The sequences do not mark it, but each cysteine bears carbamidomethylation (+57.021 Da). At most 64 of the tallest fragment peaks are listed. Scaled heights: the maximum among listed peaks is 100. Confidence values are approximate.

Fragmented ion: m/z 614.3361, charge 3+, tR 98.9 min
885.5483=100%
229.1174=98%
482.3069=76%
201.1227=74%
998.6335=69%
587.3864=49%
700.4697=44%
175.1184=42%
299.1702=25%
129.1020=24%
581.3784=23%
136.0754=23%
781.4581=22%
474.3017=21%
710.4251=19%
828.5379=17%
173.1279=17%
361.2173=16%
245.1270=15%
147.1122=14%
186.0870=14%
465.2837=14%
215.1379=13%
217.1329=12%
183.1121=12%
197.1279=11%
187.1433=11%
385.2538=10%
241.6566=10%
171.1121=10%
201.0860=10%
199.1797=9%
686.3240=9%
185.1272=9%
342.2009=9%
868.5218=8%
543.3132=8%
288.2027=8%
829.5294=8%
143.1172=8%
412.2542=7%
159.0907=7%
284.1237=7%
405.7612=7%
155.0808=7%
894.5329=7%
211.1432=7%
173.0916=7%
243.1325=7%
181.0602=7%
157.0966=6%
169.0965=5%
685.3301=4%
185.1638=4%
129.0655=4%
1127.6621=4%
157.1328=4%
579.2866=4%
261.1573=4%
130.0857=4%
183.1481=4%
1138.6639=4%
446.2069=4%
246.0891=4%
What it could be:
1) VTMNVSAPFLAEVPPLR (prob. 99%)
Mods: none
Molecular formula: C84H137N21O23S
Calculated mass: 1839.9917 Da
Precursor mass error: -2.8 ppm
Bonds covered: 11 of 16
Organism: Phaeocystis antarctica
Measured neutral mass: 1839.986 Da
Explained peaks:
885.5483=100% n/a
229.1174=98% n/a
482.3069=76% y4
201.1227=74% b2
998.6335=69% n/a
587.3864=49% n/a
700.4697=44% n/a
175.1184=42% y1
299.1702=25% n/a
129.1020=24% n/a
581.3784=23% y5
136.0754=23% n/a
781.4581=22% y7
474.3017=21% n/a
710.4251=19% y6
828.5379=17% n/a
173.1279=17% a2
361.2173=16% n/a
245.1270=15% n/a
147.1122=14% n/a
186.0870=14% n/a
465.2837=14% y4-NH3
215.1379=13% n/a
217.1329=12% n/a
183.1121=12% b2-H2O
197.1279=11% n/a
187.1433=11% n/a
385.2538=10% y3
241.6566=10% y4++
171.1121=10% n/a
201.0860=10% n/a
199.1797=9% n/a
686.3240=9% b7-NH3
185.1272=9% n/a
342.2009=9% n/a
868.5218=8% n/a
543.3132=8% n/a
288.2027=8% y2
829.5294=8% n/a
143.1172=8% n/a
412.2542=7% n/a
159.0907=7% n/a
284.1237=7% n/a
405.7612=7% n/a
155.0808=7% n/a
894.5329=7% y8
211.1432=7% n/a
173.0916=7% n/a
243.1325=7% n/a
181.0602=7% n/a
157.0966=6% n/a
169.0965=5% n/a
685.3301=4% b7-H2O
185.1638=4% n/a
129.0655=4% n/a
1127.6621=4% n/a
157.1328=4% n/a
579.2866=4% n/a
261.1573=4% n/a
130.0857=4% n/a
183.1481=4% n/a
1138.6639=4% y10
446.2069=4% b4
246.0891=4% n/a

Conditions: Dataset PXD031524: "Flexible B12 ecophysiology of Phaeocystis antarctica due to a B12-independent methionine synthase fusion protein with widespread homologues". The sample comes from Phaeocystis antarctica. Digestion protease: trypsin. Spectra from Q Exactive.